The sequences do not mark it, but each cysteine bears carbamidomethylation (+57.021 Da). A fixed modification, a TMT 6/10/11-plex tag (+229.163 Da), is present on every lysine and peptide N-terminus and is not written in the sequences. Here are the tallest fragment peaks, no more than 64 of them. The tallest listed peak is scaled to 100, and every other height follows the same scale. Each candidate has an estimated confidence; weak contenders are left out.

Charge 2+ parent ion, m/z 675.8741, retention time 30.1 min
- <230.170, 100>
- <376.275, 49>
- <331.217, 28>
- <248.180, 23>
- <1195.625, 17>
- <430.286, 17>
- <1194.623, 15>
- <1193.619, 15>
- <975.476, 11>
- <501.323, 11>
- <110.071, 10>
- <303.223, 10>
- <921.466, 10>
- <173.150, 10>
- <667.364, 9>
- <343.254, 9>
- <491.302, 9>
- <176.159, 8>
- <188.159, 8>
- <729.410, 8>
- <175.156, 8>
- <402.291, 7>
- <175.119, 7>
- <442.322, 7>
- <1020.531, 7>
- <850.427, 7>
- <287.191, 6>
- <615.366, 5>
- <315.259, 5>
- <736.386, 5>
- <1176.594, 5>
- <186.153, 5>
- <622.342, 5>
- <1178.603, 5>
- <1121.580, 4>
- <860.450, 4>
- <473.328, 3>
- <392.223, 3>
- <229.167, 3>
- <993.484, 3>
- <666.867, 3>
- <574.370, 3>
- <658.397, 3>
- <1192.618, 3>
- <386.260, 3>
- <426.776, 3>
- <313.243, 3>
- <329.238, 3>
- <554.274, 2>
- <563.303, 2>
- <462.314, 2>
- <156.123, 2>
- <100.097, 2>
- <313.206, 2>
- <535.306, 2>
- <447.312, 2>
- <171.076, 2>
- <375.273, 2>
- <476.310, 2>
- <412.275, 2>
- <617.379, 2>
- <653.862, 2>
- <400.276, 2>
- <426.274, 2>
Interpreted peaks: 230.170 (tag ion), 303.223 (a1+), 331.217 (b1+), 376.275 (y1+), 402.291 (a2+), 412.275 (b2-H2O+), 430.286 (b2+), 473.328 (a3+), 491.302 (y2+), 501.323 (b3+), 615.366 (b4+), 622.342 (y3+), 666.867 (precursor-H2O++), 667.364 (precursor-NH3++), 729.410 (b5+), 736.386 (y4+), 850.427 (y5+), 860.450 (b6+), 921.466 (y6+), 975.476 (b7+), 1020.531 (y7+)
Matches: {"TVANNMDK": "very high"}
Elemental formula: C51[13C]8H101N13[15N]2O18S; Taxon: Oreochromis niloticus; Order not fixed by the main ion series: none

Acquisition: Origin (species): Oreochromis niloticus niloticus. Conditions of this sample: fraction: 10. The digest was prepared with trypsin. Fragmentation: HCD; instrument: Q Exactive.